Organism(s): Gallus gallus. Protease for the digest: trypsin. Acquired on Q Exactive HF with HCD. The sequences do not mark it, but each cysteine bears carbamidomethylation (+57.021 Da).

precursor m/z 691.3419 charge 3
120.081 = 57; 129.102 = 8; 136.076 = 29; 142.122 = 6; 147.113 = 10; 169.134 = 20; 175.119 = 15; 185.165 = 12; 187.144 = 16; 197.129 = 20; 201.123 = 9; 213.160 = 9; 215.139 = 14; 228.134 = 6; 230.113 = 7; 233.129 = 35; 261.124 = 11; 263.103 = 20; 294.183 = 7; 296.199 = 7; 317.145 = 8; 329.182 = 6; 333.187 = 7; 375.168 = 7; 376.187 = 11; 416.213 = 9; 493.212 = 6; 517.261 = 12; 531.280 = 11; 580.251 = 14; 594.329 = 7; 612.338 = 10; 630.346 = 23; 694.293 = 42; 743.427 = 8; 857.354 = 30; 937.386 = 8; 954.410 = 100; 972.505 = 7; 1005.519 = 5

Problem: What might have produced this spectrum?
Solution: ITSTQVIFDIPYNSCGTR - 99%

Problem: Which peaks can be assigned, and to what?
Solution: y1 (175.119) | y3 (333.187) | y4 (493.212) | y5 (580.251) | y6 (694.293) | y7 (857.354) | y8 (954.410) | b2 (215.139) | b5 (531.280) | b6 (630.346) | b7 (743.427) | b9 (1005.519) | y8-NH3 (937.386) | b2-H2O (197.129) | b6-H2O (612.338) | a2 (187.144) | int(VI-CO) (185.165) | int(VI) (213.160) | int(QV) (228.134) | int(TQ) (230.113) | int(PY-CO) (233.129) | int(PY) (261.124) | int(FD) (263.103) | int(STQ) (317.145) | int(TQV) (329.182) | int(PYN) (375.168) | int(IFD) (376.187) | int(STQV) (416.213) | imm. F (120.081) | imm. Y (136.076)

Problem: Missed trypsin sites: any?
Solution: No site was missed.

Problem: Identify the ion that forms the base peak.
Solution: The m/z 954.410 peak is y8, meaning the last 8 residues (PYNSCGTR), charge 1+.

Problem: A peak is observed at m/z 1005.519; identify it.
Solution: m/z 1005.519 represents b9, namely the first 9 residues (ITSTQVIFD), charge 1+.